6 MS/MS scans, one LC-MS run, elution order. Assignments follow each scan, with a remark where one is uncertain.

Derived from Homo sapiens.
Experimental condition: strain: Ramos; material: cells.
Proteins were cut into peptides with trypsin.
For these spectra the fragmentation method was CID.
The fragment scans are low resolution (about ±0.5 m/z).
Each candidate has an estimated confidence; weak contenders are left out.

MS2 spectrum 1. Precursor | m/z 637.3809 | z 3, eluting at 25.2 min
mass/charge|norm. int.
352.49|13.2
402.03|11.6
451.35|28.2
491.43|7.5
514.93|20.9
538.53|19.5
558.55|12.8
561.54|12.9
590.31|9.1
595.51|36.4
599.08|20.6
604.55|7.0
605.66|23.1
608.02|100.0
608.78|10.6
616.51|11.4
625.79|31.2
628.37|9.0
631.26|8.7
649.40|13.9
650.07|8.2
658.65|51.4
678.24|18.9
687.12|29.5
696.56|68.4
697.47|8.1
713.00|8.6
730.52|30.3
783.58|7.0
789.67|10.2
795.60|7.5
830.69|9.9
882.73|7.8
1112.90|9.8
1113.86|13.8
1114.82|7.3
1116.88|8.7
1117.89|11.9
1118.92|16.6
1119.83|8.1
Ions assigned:
  451.35 y1
  538.53 y2
  595.51 y3
  696.56 y4
  795.60 y5
  882.73 y6
  561.54 b2
  789.67 b4
  514.93 b7++
  558.55 b8++
  608.02 b9++
  658.65 b10++
  687.12 b11++
  730.52 b12++
  599.08 b9-H2O++
  678.24 b11-H2O++
  697.47 y4 13C
Proposed peptide: QK(+304.21)LDPAASVTGSK(+304.21), 0.98
Mass error: +4.1 ppm; Intensity explained: 64%; Bonds covered: 8 of 12; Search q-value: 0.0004; Order not shown by the fragments: Q1-K2, L3-D4, P5-A7

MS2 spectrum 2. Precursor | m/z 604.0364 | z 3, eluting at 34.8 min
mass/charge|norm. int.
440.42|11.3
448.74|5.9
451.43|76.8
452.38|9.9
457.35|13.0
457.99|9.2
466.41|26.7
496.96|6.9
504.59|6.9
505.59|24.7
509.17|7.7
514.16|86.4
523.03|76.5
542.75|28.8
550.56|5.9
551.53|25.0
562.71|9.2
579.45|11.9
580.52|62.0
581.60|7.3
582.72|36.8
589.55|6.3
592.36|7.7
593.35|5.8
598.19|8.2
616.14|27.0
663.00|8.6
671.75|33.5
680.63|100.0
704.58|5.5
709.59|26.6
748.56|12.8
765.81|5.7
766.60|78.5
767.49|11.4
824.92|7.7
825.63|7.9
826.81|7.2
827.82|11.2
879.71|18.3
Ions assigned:
  451.43 y1
  580.52 y2
  709.59 y3
  766.60 y4
  879.71 y5
  440.42 y5++
  496.96 y6++
  504.59 b2
  704.58 b4
  466.41 b6++
  523.03 b7++
  551.53 b8++
  616.14 b9++
  680.63 b10++
  748.56 y4-H2O
  514.16 b7-H2O++
  671.75 b10-H2O++
  598.19 precursor-H2O+++
  452.38 y1 13C
  581.60 y2 13C
  767.49 y4 13C
Proposed peptide: K(+304.21)ATVNLLGEEK(+304.21), 0.60; alternatively (+304.21)-KATVNLLGEEK(+304.21), 0.30

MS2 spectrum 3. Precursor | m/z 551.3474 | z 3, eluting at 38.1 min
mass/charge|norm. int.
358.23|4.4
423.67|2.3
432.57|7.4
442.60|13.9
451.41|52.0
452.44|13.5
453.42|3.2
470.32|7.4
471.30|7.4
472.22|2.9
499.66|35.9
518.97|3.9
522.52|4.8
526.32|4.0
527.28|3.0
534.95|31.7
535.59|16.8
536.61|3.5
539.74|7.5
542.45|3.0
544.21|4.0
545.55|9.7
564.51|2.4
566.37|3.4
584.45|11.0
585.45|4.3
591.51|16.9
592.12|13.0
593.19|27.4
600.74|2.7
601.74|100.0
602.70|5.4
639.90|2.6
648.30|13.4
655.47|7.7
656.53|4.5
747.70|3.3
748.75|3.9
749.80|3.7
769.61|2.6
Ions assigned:
  451.41 y1
  442.60 y2++
  499.66 y3++
  534.95 y4++
  591.51 y5++
  648.30 y6++
  358.23 b3
  471.30 b4
  584.45 b5
  655.47 b6
  601.74 b8++
  566.37 b5-H2O
  545.55 precursor-H2O+++
  452.44 y1 13C
  472.22 b4 13C
  585.45 b5 13C
Proposed peptide: DEILLANK(+304.21)K(+304.21), 0.99
Mass error: +2.3 ppm; Intensity explained: 70%; Bonds covered: 6 of 8; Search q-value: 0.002; Order not shown by the fragments: D1-I3

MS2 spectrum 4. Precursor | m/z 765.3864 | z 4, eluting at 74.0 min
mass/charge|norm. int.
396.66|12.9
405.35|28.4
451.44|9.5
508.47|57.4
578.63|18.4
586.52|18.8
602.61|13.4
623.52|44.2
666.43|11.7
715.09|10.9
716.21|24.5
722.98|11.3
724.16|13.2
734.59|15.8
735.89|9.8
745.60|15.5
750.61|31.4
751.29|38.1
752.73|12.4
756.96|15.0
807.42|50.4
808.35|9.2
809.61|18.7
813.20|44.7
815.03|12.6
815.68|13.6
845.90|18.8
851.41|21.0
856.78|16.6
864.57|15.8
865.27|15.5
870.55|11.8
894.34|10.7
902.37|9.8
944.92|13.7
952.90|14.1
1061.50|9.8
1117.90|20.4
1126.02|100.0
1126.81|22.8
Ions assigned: nothing assigned
Proposed peptide: unassigned

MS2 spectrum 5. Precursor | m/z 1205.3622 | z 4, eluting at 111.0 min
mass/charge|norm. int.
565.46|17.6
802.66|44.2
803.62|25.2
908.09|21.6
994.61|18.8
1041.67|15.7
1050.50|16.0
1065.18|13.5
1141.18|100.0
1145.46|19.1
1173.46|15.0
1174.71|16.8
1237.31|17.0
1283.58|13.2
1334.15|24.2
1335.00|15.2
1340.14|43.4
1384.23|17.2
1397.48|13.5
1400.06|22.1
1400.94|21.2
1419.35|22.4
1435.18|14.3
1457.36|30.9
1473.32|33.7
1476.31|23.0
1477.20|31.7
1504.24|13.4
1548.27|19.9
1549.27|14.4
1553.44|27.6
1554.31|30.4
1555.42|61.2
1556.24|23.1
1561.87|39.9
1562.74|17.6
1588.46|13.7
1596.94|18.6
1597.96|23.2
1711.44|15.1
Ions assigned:
  565.46 y2
  802.66 b5
  1400.06 b10
  803.62 b5 13C
  1400.94 b10 13C
Proposed peptide: (+304.21)-VLNGNPQQEDGGLAGITEQQSGAFDRWEMIQAQELHNK(+304.21) selected as M+1, 0.25

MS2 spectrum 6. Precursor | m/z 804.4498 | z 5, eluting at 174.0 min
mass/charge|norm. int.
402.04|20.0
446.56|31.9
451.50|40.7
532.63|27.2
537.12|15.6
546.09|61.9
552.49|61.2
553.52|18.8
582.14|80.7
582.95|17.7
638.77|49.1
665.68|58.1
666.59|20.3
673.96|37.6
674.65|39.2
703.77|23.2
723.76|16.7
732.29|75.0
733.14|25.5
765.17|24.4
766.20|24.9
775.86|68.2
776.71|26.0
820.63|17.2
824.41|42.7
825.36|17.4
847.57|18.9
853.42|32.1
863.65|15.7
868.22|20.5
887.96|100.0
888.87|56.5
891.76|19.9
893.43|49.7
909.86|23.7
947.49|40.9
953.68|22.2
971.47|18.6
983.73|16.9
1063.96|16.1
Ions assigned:
  451.50 y1
  552.49 y2
  665.68 y3
  546.09 y7++
  703.77 y10++
  732.29 y11++
  775.86 y12++
  820.63 b5
  891.76 b6
  532.63 b8++
  1063.96 b19++
  863.65 a6
  553.52 y2 13C
  666.59 y3 13C
Proposed peptide: (+304.21)-EATTLAN(+0.98)GVLASLNLPAAIEDVSGDTVPQSILTK(+304.21), 0.60; alternatively (+304.21)-EATTLANGVLASLNLPAAIEDVSGDTVPQ(+0.98)SILTK(+304.21), 0.05